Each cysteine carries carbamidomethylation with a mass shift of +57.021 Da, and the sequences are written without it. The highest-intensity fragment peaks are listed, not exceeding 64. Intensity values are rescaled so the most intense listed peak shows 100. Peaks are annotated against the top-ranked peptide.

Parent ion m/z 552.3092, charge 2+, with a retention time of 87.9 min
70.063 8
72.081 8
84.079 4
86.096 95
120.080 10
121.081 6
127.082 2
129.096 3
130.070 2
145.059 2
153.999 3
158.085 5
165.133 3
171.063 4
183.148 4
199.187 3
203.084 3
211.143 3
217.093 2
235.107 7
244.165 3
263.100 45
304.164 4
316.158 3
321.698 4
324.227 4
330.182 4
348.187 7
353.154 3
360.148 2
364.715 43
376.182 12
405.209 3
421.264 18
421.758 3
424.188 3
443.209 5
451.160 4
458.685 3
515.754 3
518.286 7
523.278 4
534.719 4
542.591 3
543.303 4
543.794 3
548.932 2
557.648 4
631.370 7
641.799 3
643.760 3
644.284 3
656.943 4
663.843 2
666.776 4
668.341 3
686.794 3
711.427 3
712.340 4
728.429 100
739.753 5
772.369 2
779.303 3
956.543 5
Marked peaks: 304.164 y(2) +ER, 405.209 y(3) +T, 518.286 y(4) +L, 631.370 y(5) +L, 728.429 y(6) +P, 364.715 y(6)^2+, 421.264 y(7)^2+ +I, 956.543 y(8) +D, 263.100 b(2) +FD, 376.182 b(3) +I, 235.107 a(2), 348.187 a(3), 543.303 precursor-18^2+, 543.794 precursor-17^2+, 183.148 internal IP-28, 211.143 internal IP, 324.227 internal IPL, 70.063 immonium P, 86.096 immonium L/I, 120.080 immonium F
Possible sequences:
- FDIPLLTER (confidence 99%)
Modified residues: none
Chemical formula: C51H82N12O15
Bonds covered: 7 of 8
Source protein: Hydrolase (HFX_2616, I3R7T4)
Position in protein: 79-87
Taxon: Haloferax mediterranei
Precursor neutral mass: 1102.604 Da

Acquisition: The sample comes from Haloferax mediterranei ATCC 33500. The sample: strain: R-4 (ATCC 33500); material: membrane fraction (detergent micelles); genotype: wild type; treatment: anaerobic with 50 mM nitrate (denitrifying); time: 6 days anaerobic incubation; medium: 20% salt water with 0.5% yeast extract; extract: Triton X-100 solubilised membrane proteins; method: reversed-phase peptide LC, positive ESI QTOF, Auto MS/MS. Peptides were generated by digestion with trypsin. Fragmentation type: CID.